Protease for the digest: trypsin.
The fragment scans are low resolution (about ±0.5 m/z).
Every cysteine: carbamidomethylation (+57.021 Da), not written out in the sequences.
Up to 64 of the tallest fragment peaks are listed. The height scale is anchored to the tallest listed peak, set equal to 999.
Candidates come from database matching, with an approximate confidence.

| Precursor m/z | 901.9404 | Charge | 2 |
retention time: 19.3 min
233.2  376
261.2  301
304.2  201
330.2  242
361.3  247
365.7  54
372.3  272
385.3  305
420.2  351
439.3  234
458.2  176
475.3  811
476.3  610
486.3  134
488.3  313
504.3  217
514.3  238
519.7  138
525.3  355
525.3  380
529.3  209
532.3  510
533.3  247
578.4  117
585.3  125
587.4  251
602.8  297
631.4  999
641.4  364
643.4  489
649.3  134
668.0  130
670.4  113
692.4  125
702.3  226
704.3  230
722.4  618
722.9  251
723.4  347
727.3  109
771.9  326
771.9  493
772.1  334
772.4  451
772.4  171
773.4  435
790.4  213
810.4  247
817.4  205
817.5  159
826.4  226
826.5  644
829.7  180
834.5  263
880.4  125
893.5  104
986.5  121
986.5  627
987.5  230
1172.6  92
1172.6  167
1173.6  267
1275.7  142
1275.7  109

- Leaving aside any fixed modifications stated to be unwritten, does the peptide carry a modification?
  Negative.

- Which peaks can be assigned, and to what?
  m/z 525.3: y(4)
m/z 727.3: y(6)
m/z 826.5: y(7)
m/z 986.5: y(8)
m/z 1172.6: y(9)
m/z 722.4: y(12)++
m/z 771.9: y(13)++
m/z 261.2: b(2)
m/z 475.3: b(4)
m/z 532.3: b(5)
m/z 631.4: b(6)
m/z 817.4: b(7)
m/z 420.2: y(3)-H2O
m/z 514.3: b(5)-H2O
m/z 233.2: a(2)
m/z 504.3: a(5)
m/z 987.5: y(8) 13C

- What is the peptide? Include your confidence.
  FIVDGVWCVSDSYKK
P(correct): 0.99
Competing matches: none

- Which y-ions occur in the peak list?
  y4, y6, y7, y8, y9, y12 and y13.

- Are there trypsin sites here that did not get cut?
  Missed cleavage count: 1; located after K14.

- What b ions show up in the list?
  b2, b4, b5, b6 and b7.

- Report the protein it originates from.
  Cruciform DNA-recognizing protein 1 (CRP1, P38845), residues 62 to 76.